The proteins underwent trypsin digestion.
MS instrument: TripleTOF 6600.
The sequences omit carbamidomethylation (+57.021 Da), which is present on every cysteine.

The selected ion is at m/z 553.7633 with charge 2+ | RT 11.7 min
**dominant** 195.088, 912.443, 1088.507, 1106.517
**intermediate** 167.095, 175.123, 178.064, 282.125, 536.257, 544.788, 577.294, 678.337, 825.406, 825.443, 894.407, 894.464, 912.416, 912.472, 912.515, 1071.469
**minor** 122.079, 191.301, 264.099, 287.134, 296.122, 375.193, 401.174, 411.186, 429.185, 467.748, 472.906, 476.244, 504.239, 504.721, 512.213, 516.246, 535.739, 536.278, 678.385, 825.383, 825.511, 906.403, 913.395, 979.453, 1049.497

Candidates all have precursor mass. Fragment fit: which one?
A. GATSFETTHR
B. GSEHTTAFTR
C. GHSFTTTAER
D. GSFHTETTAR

GHSFTTTAER, candidate C. A count of matched b and y ions gives 1 for A, 2 for B, 10 for C and 4 for D.

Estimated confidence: 99%
Ion assignments:
| m/z | ion |
|---|---|
| 167.095 | a2 |
| 195.088 | b2 |
| 282.125 | b3 |
| 287.134 | y2-NH3 |
| 375.193 | y3 |
| 429.185 | b4 |
| 476.244 | y4 |
| 516.246 | y9-H2O++ |
| 577.294 | y5 |
| 678.337 | y6 |
| 825.406 | y7 |
| 912.443 | y8 |
| 1049.497 | y9 |
| 1106.517 | prec |